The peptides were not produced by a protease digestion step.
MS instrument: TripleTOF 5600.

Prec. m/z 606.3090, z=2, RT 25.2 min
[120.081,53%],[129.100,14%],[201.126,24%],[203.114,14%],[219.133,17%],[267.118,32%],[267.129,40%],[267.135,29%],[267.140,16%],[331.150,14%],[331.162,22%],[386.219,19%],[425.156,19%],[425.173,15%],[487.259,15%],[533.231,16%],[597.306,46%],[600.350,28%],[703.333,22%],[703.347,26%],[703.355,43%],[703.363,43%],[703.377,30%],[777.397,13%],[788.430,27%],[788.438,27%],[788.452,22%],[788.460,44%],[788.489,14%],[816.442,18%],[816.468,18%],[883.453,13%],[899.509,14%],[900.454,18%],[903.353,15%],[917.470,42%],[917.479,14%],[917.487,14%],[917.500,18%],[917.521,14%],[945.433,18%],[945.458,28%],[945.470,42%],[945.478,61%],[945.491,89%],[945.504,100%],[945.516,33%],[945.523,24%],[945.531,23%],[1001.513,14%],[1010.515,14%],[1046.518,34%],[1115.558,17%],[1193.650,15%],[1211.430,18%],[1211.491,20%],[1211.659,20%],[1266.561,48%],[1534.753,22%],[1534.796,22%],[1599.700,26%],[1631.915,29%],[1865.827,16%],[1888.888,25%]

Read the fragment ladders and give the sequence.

Taking the precursor at m/z 606.3090 with its charge of 2+, we get a neutral mass of 1210.603 Da.

From the N-terminus, the b series, with one proton (1.007) as its origin:
b(n) 386.219: +385.212 = a gap, left open
b(n) 487.259: +101.040 = T
b(n) 600.350: +113.091 = L/I
b(n) 703.355: +103.005 = C
b(n) 816.442: +113.087 = L/I
b(n) 945.478: +129.036 = E
b(n) 1046.518: +101.040 = T
How far from the last b ion to MH+ minus water? 147.08 = F

Together the steps give [gap 385.212]TLCLETF, with each open stretch written as its mass. L = Leu or Ile.

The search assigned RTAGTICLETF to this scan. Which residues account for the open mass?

- RTAG: calculated 385.207, observed 385.212
Peptide mass: 1210.602 Da (calculated).

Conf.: 99%
Annotation: 120.08 imm. F, 267.14 y2, 331.16 int(TAGT), 386.22 b4, 487.26 b5, 597.31 precursor-H2O++, 600.35 b6, 703.36 b7, 788.45 a8, 816.44 b8, 883.45 y8, 917.49 a9, 945.48 b9, 1046.52 b10